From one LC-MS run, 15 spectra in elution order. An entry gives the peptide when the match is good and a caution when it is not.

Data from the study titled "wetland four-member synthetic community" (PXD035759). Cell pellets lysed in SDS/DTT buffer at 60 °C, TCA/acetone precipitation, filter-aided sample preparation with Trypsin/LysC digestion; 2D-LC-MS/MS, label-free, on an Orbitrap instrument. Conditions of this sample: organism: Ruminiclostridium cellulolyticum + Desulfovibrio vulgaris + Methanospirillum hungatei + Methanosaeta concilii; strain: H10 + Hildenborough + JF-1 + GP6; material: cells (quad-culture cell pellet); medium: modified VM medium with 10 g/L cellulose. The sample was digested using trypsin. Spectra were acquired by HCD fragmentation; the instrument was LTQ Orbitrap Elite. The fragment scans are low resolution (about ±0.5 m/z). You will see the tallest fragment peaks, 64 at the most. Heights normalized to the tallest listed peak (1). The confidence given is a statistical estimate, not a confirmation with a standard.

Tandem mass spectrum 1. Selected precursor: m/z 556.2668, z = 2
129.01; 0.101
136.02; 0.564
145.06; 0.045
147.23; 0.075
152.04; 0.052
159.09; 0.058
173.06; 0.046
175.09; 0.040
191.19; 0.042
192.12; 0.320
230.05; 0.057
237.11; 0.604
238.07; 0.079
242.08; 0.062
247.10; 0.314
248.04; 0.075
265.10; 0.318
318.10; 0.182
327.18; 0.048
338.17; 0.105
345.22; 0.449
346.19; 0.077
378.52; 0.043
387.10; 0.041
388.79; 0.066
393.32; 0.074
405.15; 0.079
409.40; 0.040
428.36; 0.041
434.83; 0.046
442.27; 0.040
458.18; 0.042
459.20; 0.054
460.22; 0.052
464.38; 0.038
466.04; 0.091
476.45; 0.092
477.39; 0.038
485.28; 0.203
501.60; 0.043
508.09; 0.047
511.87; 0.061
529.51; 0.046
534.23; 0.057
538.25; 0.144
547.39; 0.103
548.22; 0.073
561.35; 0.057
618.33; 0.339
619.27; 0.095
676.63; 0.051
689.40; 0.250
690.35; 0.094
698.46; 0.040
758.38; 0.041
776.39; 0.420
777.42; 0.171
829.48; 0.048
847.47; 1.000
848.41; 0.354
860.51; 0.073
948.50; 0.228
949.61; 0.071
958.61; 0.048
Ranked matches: no reliable match

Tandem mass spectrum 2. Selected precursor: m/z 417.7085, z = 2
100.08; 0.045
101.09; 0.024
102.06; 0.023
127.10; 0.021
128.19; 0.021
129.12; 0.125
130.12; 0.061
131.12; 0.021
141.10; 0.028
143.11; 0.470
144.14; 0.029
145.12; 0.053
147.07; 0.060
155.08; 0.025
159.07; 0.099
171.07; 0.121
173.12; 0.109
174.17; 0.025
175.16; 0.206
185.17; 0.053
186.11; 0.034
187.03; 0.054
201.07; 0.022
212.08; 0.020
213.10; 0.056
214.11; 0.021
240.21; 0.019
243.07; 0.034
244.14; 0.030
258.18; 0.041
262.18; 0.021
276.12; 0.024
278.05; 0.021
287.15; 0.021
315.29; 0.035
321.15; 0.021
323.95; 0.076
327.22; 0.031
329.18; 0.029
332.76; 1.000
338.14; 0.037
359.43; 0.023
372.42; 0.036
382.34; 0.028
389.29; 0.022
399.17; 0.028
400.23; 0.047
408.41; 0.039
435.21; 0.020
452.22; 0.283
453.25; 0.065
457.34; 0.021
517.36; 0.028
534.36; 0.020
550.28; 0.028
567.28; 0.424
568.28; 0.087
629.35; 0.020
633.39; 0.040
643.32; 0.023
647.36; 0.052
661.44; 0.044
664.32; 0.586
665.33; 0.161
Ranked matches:
1) AVPDNYR	confident, 98%
Peak identities:
a2	143.11
b2	171.07
y1	175.16
a3	240.21
y2-NH3	321.15
y5++	332.76
y2	338.14
y3-NH3	435.21
y3	452.22
y3 iso1	453.25
y4-NH3	550.28
y4	567.28
y4 iso1	568.28
b6-NH3	643.32
y5	664.32
y5 iso1	665.33

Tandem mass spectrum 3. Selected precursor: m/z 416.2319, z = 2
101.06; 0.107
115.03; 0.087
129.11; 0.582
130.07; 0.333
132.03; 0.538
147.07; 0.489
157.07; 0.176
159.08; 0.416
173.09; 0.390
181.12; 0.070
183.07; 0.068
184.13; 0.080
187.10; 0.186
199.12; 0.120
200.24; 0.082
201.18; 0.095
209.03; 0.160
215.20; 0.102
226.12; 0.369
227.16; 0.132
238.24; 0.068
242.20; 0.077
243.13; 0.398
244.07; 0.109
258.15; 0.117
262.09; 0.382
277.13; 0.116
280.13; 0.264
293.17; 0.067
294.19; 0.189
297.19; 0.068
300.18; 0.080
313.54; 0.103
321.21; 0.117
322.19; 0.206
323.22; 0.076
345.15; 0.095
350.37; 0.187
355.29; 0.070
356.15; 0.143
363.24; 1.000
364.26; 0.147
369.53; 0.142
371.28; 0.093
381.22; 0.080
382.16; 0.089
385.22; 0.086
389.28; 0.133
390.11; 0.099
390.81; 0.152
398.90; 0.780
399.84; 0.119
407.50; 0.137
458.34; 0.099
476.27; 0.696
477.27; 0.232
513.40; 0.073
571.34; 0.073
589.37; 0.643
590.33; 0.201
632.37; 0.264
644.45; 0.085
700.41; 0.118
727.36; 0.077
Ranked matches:
1) NQLITDK	fairly confident, 90%
Peak identities:
y1-H2O	129.11
y1	147.07
a2	215.20
b2-NH3	226.12
b2	243.13
y2	262.09
y3-H2O	345.15
b3	356.15
y3	363.24
y3 iso1	364.26
precursor-H2O++	407.50
y4	476.27
y4 iso1	477.27
y5-H2O	571.34
y5	589.37
y5 iso1	590.33
y6-NH3	700.41

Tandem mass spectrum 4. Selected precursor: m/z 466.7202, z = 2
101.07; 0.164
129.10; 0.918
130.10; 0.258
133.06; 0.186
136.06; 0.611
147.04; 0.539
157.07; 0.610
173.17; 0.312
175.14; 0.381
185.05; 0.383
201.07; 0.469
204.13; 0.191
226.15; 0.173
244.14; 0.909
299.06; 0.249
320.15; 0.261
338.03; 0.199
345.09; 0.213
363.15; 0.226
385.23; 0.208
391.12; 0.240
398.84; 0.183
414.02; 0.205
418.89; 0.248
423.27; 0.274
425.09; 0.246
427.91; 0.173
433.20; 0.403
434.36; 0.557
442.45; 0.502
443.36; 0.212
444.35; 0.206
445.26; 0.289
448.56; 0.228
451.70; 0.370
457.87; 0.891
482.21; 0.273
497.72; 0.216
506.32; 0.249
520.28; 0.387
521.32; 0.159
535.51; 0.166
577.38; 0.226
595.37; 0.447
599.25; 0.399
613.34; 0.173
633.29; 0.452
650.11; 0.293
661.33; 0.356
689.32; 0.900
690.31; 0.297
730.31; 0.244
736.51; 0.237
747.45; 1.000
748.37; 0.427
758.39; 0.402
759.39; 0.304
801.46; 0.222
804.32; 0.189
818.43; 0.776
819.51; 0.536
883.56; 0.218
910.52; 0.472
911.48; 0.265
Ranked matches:
1) TAADESNPK	leaning, 70%
Peak identities:
y1-H2O	129.10
y1	147.04
b2	173.17
b3-H2O or y2-H2O	226.15
y2 or b3	244.14
y4	445.26
precursor-H2O++	457.87
y6	689.32
y6 iso1	690.31

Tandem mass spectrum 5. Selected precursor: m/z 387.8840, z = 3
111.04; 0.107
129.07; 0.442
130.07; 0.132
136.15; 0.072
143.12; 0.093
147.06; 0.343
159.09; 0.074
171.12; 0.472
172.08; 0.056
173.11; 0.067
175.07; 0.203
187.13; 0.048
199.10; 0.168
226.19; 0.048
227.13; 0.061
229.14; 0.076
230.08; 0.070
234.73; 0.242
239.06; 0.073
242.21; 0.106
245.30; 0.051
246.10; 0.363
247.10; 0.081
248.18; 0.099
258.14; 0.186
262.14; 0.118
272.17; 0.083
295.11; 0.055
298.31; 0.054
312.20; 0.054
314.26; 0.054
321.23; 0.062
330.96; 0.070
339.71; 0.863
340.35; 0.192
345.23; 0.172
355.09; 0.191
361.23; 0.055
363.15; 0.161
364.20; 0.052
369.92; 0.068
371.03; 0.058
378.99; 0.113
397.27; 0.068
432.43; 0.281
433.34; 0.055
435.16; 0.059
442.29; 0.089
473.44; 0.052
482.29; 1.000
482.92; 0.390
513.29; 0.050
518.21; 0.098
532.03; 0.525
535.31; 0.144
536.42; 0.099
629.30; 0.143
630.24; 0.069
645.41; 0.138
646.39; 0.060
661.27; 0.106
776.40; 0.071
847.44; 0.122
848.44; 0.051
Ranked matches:
1) VVVADSRYPR	confident, 99%
Peak identities:
Y immonium	136.15
a2	171.12
y1	175.07
b2	199.10
y2	272.17
b3	298.31
y5++	339.71
y9+++ or b7-H2O++	355.09
y6++	397.27
y3	435.16
y8++	482.29
y9++	532.03
y7-NH3	847.44
y7-NH3 iso1	848.44

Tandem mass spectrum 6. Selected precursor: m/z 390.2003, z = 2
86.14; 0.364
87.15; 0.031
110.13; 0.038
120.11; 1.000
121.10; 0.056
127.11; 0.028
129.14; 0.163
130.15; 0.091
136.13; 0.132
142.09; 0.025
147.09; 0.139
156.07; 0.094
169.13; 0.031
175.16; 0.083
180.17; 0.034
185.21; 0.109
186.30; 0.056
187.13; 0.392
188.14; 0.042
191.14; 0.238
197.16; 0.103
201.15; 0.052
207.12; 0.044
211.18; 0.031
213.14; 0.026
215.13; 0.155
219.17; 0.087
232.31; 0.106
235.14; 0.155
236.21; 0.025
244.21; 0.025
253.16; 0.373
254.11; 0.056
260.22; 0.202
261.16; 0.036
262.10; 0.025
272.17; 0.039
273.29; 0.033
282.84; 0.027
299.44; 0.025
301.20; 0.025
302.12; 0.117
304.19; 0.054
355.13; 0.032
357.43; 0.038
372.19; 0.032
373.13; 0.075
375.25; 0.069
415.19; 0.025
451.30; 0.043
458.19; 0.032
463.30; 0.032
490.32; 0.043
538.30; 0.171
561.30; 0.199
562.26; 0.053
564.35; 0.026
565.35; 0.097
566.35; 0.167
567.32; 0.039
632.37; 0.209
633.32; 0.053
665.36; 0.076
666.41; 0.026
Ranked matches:
1) FAADDLK	fairly confident, 95%
Peak identities:
L/I immonium	86.14
y1-H2O	129.14
y1	147.09
a2	191.14
b2-H2O	201.15
b2	219.17
y2	260.22
b3-H2O	272.17
y3	375.25
y4	490.32
y5	561.30
y5 iso1	562.26
y6	632.37
b6	633.32

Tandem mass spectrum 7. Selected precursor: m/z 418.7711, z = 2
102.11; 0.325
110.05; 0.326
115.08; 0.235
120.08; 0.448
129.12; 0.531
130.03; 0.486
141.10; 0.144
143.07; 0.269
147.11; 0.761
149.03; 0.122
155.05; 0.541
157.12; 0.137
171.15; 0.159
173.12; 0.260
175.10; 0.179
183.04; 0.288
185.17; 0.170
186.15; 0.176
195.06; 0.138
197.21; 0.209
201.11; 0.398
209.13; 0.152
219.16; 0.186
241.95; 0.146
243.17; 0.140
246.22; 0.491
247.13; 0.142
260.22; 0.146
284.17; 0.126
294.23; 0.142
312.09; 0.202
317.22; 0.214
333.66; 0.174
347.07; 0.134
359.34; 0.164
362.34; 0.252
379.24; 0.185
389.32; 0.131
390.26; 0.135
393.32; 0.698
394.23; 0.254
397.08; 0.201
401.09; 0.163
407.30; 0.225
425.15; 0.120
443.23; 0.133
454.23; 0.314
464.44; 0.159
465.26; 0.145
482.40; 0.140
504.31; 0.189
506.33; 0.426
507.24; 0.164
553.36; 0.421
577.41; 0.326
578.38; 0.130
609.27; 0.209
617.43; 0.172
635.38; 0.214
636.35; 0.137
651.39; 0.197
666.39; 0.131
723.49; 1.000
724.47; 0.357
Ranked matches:
1) IGIVHGLK	confident, 99%
Peak identities:
H immonium	110.05
y1-H2O	129.12
a2	143.07
y1	147.11
b2	171.15
y2	260.22
b3	284.17
y3	317.22
y7++	362.34
y4	454.23
y5	553.36
b6	577.41
b6 iso1	578.38
y6	666.39
y7	723.49
y7 iso1	724.47

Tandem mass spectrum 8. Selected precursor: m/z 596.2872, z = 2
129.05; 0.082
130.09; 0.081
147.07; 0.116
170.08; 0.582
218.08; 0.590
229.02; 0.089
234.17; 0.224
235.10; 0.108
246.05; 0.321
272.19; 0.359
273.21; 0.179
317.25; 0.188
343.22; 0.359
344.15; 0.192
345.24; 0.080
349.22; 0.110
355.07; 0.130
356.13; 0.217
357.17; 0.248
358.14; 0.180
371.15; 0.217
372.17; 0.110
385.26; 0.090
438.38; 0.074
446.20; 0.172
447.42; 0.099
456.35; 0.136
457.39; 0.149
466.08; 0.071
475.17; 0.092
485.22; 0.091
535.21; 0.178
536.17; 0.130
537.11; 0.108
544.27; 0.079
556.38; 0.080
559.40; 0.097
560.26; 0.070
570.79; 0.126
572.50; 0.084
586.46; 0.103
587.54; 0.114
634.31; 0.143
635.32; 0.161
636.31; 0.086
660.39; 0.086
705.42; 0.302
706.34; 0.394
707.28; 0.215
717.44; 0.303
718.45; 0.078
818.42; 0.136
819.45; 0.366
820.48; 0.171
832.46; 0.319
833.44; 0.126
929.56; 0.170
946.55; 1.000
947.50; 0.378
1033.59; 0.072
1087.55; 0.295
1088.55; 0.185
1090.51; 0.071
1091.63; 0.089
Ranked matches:
1) NMNDGTIEGIK	confident, 99%
Peak identities:
y1-H2O	129.05
y1	147.07
a2	218.08
b2-NH3	229.02
b2	246.05
y3	317.25
b3-NH3	343.22
y4	446.20
b4	475.17
y5	559.40
precursor-H2O++	587.54
y6	660.39
y7	717.44
y7 iso1	718.45
y8	832.46
y8 iso1	833.44
y9	946.55
y9 iso1	947.50

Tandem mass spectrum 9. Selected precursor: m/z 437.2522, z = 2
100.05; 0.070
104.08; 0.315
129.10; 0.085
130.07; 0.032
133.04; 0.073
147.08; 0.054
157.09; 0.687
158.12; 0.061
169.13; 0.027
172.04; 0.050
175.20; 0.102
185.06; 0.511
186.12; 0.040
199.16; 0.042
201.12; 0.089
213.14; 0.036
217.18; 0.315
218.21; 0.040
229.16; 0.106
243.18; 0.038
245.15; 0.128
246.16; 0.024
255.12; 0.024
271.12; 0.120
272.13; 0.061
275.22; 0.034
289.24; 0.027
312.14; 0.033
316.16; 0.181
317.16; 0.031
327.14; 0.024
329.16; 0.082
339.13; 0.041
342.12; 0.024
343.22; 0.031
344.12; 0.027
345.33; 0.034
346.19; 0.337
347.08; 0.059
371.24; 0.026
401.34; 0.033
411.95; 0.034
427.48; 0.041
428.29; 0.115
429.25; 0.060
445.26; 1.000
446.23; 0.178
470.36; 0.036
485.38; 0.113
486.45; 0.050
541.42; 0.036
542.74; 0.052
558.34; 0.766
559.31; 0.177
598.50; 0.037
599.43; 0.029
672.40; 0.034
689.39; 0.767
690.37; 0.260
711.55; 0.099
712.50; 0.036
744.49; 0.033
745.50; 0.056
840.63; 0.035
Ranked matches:
1) ALMIVGNR	confident, 99%
Peak identities:
M immonium	104.08
a2	157.09
y1	175.20
b2	185.06
y2-H2O	271.12
y2	289.24
b3	316.16
y3-NH3	329.16
y3	346.19
precursor-H2O++	428.29
y4	445.26
y4 iso1	446.23
y5	558.34
y5 iso1	559.31
y6-NH3	672.40
y6	689.39
y6 iso1	690.37

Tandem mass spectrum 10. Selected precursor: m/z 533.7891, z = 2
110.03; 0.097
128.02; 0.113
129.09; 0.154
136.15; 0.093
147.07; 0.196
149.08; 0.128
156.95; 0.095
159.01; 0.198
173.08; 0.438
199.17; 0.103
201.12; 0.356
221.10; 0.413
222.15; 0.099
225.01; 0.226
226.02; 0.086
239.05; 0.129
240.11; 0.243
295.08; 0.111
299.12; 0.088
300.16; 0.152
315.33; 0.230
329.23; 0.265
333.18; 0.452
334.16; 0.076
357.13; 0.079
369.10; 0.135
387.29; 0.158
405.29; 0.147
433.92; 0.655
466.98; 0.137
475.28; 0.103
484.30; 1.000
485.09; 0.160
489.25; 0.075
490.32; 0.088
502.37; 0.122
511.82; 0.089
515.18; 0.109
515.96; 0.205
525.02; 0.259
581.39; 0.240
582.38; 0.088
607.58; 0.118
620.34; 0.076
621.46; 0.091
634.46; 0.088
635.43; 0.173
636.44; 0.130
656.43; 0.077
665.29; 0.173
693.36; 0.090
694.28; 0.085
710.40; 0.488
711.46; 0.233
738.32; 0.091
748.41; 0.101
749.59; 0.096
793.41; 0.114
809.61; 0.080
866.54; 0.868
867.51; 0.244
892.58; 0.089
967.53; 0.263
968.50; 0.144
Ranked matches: none found

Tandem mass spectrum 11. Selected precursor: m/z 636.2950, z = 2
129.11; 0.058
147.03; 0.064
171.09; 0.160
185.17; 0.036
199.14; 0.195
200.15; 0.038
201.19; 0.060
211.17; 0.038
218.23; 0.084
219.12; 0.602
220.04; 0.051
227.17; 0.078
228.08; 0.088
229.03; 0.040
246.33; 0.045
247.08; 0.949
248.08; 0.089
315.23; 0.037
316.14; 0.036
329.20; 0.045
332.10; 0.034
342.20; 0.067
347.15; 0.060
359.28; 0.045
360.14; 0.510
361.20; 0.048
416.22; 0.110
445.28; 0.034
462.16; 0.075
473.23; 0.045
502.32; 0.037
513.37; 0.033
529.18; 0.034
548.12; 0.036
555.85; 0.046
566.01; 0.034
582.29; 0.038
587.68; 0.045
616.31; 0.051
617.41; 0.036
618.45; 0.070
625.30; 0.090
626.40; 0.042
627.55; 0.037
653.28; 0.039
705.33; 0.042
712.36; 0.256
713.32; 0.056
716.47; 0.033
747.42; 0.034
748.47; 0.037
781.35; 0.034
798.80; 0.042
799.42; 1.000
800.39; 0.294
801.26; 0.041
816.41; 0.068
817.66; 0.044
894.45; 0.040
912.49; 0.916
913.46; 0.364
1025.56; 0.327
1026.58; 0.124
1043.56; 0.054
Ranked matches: none found

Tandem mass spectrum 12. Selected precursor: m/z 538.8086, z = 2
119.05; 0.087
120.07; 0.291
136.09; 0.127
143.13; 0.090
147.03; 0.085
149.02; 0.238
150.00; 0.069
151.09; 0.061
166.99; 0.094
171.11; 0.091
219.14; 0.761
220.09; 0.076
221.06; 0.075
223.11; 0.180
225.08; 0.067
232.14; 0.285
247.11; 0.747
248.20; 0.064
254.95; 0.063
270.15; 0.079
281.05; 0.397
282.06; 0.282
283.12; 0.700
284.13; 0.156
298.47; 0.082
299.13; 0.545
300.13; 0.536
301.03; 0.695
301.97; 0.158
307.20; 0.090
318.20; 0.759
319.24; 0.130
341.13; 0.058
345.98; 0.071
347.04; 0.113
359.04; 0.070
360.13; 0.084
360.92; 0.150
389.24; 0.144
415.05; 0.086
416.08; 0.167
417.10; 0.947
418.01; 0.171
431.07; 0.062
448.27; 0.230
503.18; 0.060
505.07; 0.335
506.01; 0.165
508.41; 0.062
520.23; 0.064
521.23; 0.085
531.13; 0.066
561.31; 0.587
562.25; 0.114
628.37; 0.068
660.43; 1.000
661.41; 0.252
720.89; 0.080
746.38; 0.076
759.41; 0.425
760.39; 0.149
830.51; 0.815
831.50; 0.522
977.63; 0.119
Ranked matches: unknown

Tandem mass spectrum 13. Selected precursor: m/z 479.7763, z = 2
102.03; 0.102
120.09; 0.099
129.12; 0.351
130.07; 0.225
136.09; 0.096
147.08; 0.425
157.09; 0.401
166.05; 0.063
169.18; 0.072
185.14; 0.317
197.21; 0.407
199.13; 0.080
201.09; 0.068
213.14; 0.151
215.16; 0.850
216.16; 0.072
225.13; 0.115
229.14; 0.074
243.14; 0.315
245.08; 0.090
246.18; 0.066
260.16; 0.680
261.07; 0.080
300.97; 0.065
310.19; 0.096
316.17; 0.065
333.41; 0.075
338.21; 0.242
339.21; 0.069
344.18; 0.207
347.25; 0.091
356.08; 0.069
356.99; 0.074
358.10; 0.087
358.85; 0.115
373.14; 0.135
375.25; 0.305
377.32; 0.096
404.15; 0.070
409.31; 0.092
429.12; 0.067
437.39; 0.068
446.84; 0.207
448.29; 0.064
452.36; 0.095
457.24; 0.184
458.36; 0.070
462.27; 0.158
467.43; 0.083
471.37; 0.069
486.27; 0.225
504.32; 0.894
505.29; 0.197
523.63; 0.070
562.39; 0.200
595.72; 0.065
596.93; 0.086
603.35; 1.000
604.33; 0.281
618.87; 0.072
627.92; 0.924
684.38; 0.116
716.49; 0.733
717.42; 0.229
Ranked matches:
1) EDVELLIK	leaning, 80%
Peak identities:
a1	102.03
y1-H2O	129.12
y1	147.08
b2	245.08
y2	260.16
a3	316.17
b3	344.18
y3	373.14
y4	486.27

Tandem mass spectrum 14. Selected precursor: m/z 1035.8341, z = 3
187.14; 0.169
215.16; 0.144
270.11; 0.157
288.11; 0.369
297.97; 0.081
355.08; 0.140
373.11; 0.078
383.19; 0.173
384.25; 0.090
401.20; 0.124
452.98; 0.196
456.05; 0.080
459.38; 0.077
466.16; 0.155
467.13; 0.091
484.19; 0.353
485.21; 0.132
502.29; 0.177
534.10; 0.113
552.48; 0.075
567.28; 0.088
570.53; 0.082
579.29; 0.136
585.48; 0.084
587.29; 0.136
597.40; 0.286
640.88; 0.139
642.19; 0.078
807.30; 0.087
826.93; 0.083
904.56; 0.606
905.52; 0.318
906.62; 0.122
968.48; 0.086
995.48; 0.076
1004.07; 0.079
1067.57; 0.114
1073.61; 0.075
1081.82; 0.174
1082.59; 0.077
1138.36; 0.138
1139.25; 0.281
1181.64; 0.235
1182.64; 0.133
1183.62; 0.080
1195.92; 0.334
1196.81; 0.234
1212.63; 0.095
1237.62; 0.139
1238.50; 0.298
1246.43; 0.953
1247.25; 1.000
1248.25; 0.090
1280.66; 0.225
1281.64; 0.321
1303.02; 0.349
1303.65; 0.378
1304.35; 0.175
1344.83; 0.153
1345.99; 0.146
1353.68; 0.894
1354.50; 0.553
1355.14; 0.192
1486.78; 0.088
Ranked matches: unidentified

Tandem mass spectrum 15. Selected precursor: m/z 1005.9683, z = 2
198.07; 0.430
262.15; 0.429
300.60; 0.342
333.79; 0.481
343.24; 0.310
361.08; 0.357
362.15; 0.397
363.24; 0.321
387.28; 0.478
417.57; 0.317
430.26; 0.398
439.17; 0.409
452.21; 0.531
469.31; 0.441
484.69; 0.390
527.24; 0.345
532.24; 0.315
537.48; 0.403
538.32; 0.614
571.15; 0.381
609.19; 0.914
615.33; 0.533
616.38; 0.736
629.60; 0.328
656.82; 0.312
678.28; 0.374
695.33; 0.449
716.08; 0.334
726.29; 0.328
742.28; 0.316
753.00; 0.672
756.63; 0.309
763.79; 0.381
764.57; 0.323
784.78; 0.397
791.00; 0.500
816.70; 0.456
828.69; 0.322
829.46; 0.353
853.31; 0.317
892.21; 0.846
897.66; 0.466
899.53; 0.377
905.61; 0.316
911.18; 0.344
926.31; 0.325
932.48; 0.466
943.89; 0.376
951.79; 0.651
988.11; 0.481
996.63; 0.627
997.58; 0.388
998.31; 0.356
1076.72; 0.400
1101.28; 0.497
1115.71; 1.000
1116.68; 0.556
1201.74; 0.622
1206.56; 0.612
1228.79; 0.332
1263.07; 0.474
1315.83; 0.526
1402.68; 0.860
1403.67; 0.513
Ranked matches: not identified